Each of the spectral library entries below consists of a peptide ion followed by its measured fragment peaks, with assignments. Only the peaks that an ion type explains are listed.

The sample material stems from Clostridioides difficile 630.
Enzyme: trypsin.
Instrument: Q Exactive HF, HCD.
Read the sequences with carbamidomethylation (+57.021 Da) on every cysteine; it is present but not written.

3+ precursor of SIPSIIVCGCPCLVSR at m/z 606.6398
(133.043, 25) "Imm-C(cam)"
(167.081, 12) "int. PS-H2O"
(173.129, 52) "a2"
(175.119, 8) "y1"
(185.092, 13) "int. PS"
(190.066, 3) "int. CG-CO"
(199.180, 3) "int. II-CO"
(201.125, 6) "b2"
(218.059, 5) "int. CG"
(227.175, 3) "int. II"
(258.091, 5) "int. CP"
(260.107, 4) "int. VC"
(262.152, 4) "y2"
(270.180, 3) "a3"
(280.166, 20) "b3-H2O"
(298.175, 22) "b3"
(361.219, 9) "y3"
(366.196, 23) "y6^2"
(371.172, 2) "int. PCL"
(378.092, 9) "int. CGC"
(411.262, 27) "int. IPSI"
(446.211, 2) "y7^2"
(474.305, 13) "y4"
(510.329, 13) "int. PSIIV"
(634.339, 16) "y5"
(670.360, 3) "int. PSIIVC"
(731.387, 100) "y6"
(891.416, 3) "y7"
(948.437, 23) "y8"
(1108.464, 18) "y9"
(1207.542, 12) "y10"
(1320.620, 4) "y11"
How sure: very high

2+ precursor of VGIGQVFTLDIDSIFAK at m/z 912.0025
(120.081, 27) "Imm-F"
(129.103, 32) "a2"
(130.086, 13) "y1-NH3"
(143.119, 24) "int. GI-CO"
(147.113, 28) "y1"
(157.096, 12) "b2"
(171.113, 25) "int. GI"
(186.088, 69) "int. GQ"
(200.140, 15) "y2-H2O"
(201.123, 7) "y2-NH3"
(218.150, 27) "y2"
(228.133, 16) "int. QV"
(249.123, 6) "int. FT"
(270.182, 23) "b3"
(285.156, 37) "int. GQV"
(299.173, 27) "int. IGQ"
(316.151, 7) "int. IDS"
(327.202, 8) "b4"
(356.192, 20) "int. GIGQ"
(365.219, 60) "y3"
(427.266, 20) "a5"
(438.236, 33) "b5-NH3"
(455.260, 35) "b5"
(477.236, 8) "int. FTLD"
(478.303, 18) "y4"
(526.334, 15) "a6"
(536.314, 7) "b6-H2O"
(537.306, 6) "b6-NH3"
(554.328, 8) "b6"
(565.337, 48) "y5"
(680.367, 28) "y6"
(793.446, 28) "y7"
(908.473, 46) "y8"
(1021.550, 35) "y9"
(1122.607, 58) "y10"
(1269.679, 100) "y11"
(1368.740, 33) "y12"
(1369.748, 43) "y12 M+1"
How sure: very high

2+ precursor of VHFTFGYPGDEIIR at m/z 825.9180
(110.072, 42) "Imm-H"
(120.081, 18) "Imm-F"
(136.076, 19) "Imm-Y"
(175.119, 18) "y1"
(209.140, 20) "a2"
(237.135, 100) "b2"
(285.136, 14) "int. HF"
(384.203, 42) "b3"
(467.241, 4) "b4-H2O"
(485.248, 5) "b4"
(530.332, 23) "y4"
(776.384, 6) "y13^2"
(799.429, 49) "y7"
(852.407, 4) "b7"
(962.499, 6) "y8"
(1019.515, 45) "y9"
(1166.586, 35) "y10"
(1267.631, 53) "y11"
(1396.680, 6) "y12-H2O"
(1414.700, 70) "y12"
How sure: very high

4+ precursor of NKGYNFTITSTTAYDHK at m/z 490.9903
(110.072, 21) "Imm-H"
(120.081, 100) "Imm-F"
(129.103, 25) "y1-H2O"
(130.087, 7) "y1-NH3"
(136.076, 22) "Imm-Y"
(147.113, 9) "y1"
(161.093, 9) "int. TS-CO"
(171.077, 4) "int. TS-H2O"
(187.145, 51) "int. TI-CO"
(189.087, 4) "int. TS"
(215.139, 15) "int. TI"
(226.118, 7) "b2-NH3"
(243.145, 3) "b2"
(253.092, 7) "int. DH"
(266.161, 17) "y2-H2O"
(284.172, 42) "y2"
(381.188, 3) "y3-H2O"
(399.200, 8) "y3"
(418.206, 7) "y7^2"
(461.717, 3) "y8^2"
(463.233, 3) "b4"
(512.244, 8) "y9^2"
(560.245, 12) "b5-NH3"
(562.265, 17) "y4"
(577.274, 18) "b5"
(633.300, 20) "y5"
(716.333, 6) "y6-H2O"
(734.347, 22) "y6"
(835.396, 12) "y7"
(922.428, 24) "y8"
(1023.474, 28) "y9"
How sure: very high

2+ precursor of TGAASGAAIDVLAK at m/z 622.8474
(129.066, 7) "int. GA"
(129.102, 23) "y1-H2O"
(130.087, 7) "y1-NH3"
(131.082, 16) "a2"
(143.082, 11) "int. AA"
(147.113, 18) "y1"
(159.077, 100) "b2"
(200.104, 8) "int. GAA"
(212.103, 10) "b3-H2O"
(218.150, 18) "y2"
(230.114, 95) "b3"
(273.156, 8) "a4"
(283.142, 7) "b4-H2O"
(287.135, 9) "int. GAAS"
(301.151, 12) "b4"
(331.234, 20) "y3"
(370.172, 7) "b5-H2O"
(399.225, 9) "int. AIDV"
(430.302, 16) "y4"
(498.234, 7) "b7-H2O"
(545.333, 18) "y5"
(614.329, 16) "prec-NH3^2"
(658.418, 15) "y6"
(729.451, 27) "y7"
(857.511, 42) "y9"
(944.536, 63) "y10"
(1015.581, 23) "y11"
How sure: very high